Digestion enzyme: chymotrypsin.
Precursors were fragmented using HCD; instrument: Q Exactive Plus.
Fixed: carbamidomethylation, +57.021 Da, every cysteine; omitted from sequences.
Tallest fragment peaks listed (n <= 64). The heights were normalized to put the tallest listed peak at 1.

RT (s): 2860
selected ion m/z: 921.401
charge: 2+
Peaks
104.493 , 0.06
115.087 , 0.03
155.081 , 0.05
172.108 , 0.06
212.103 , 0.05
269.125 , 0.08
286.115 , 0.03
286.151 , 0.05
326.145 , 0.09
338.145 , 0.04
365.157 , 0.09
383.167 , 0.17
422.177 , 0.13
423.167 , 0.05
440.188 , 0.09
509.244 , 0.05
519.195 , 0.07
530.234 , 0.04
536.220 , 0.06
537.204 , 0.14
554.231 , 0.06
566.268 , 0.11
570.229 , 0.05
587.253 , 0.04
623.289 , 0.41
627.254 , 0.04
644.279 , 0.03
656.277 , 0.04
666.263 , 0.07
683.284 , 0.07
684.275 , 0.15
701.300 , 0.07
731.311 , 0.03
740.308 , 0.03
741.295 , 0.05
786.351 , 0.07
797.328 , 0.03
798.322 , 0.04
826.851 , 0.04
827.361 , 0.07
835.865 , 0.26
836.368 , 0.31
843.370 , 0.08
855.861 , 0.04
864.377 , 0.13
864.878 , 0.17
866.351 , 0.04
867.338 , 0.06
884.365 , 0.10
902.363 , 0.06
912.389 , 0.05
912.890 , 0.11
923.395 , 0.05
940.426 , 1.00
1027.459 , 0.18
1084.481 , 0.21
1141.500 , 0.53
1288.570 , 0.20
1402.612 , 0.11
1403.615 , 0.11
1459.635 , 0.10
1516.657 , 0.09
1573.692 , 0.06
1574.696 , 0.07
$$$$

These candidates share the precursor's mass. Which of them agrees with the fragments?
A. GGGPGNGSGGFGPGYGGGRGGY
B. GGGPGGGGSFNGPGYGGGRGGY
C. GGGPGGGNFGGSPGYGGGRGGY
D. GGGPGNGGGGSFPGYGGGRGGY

Selected: C, GGGPGGGNFGGSPGYGGGRGGY.

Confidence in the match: near certain, 99%
Peak assignments: GP internal = 155.08, GGP internal = 212.10, b4 = 269.13, GGGN internal = 286.12, b5 = 326.15, b6-H2O = 365.16, b6 = 383.17, b7-H2O = 422.18, b7 = 440.19, y5 = 509.24, PGGGNF internal = 530.23, b8-H2O = 536.22, b8-NH3 = 537.20, b8 = 554.23, y6 = 566.27, y7 = 623.29, b9-H2O = 683.28, b9-NH3 = 684.28, b9 = 701.30, b10-H2O = 740.31, b10-NH3 = 741.30, y8 = 786.35, b11-H2O = 797.33, b11-NH3 = 798.32, y19-NH3 2+ = 827.36, y19 2+ = 835.87, y19 2+ iso1 = 836.37, y9 = 843.37, y20-NH3 2+ = 855.86, y20 2+ = 864.38, y20 2+ iso1 = 864.88, b12-H2O = 884.37, precursor-H2O 2+ = 912.39, precursor-NH3 2+ = 912.89, y10-NH3 = 923.40, y10 = 940.43, y11 = 1027.46, y12 = 1084.48, y13 = 1141.50, y14 = 1288.57, y15 = 1402.61, y15 iso1 = 1403.62, y16 = 1459.64, y17 = 1516.66